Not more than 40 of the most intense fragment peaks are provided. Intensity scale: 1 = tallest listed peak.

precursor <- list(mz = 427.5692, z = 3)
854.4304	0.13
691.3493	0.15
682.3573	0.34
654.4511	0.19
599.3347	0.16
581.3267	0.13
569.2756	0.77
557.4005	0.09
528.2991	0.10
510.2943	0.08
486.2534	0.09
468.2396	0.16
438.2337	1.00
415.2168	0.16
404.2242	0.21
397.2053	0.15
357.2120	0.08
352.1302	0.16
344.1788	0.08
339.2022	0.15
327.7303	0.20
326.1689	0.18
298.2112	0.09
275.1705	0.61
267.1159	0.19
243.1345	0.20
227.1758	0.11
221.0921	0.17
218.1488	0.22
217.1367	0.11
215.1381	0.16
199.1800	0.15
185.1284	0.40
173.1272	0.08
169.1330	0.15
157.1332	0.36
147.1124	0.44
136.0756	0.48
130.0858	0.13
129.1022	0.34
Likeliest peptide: LALETALMYGAK (near certain, 99%)
Mods: none | Molecular formula: C58H97N13O17S | Calculated monoisotopic mass: 1279.6846 Da | Share of listed intensity explained: 74% | Measured neutral mass: 1279.686 Da
Peak labels: y1-H2O 129.1022 | y1-NH3 130.0858 | imm Y 136.0756 | y1 147.1124 | a2 157.1332 | b2 185.1284 | internal LE-CO 215.1381 | y2 218.1488 | internal YG 221.0921 | internal LE 243.1345 | y3 275.1705 | b3 298.2112 | internal LET-H2O 326.1689 | internal LET 344.1788 | internal MYG 352.1302 | internal ALET 415.2168 | y4 438.2337 | b5-H2O 510.2943 | b5 528.2991 | y5 569.2756 | b6-H2O 581.3267 | b6 599.3347 | y6 682.3573

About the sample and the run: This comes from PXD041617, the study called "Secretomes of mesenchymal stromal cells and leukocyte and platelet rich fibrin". Origin (species): Homo sapiens. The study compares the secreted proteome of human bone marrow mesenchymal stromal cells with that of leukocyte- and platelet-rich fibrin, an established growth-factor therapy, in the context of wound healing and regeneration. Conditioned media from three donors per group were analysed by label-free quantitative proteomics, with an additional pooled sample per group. Digestion protease: trypsin. MS2 spectra: HCD, acquired on LTQ Orbitrap Elite.